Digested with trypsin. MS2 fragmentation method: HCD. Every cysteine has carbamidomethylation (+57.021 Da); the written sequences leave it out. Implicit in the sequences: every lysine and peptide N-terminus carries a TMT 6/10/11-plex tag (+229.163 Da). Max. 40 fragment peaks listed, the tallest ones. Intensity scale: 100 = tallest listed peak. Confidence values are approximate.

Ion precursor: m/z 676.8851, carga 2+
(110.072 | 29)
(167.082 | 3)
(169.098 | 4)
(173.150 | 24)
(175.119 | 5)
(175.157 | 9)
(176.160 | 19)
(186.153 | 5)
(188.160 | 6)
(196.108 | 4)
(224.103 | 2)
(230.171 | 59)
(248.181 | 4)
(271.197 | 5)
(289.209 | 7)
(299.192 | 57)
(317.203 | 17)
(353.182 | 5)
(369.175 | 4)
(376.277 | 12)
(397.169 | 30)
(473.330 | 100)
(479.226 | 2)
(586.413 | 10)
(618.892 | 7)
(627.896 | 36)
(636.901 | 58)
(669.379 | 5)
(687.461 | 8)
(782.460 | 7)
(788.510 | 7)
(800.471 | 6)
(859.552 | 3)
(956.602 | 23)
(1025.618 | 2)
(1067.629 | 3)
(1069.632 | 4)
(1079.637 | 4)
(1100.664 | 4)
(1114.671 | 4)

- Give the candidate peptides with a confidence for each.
  S[Phospho]PATTLPK 99%

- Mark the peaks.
  169.098 = int PA | 230.171 = intact tag | 369.175 = a1 | 376.277 = y1 | 397.169 = b1 | 473.330 = y2 | 586.413 = y3 | 627.896 = prec-H3PO4++ | 669.379 = b5-H3PO4 | 687.461 = y4 | 782.460 = b6-H3PO4 | 788.510 = y5 | 859.552 = y6 | 956.602 = y7

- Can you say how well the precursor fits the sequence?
  The error is +2.8 ppm, given a calculated m/z of 676.8832.

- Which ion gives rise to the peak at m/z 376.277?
  The peak at m/z 376.277 comes from y1, that is, the last residue (K), charge 1+.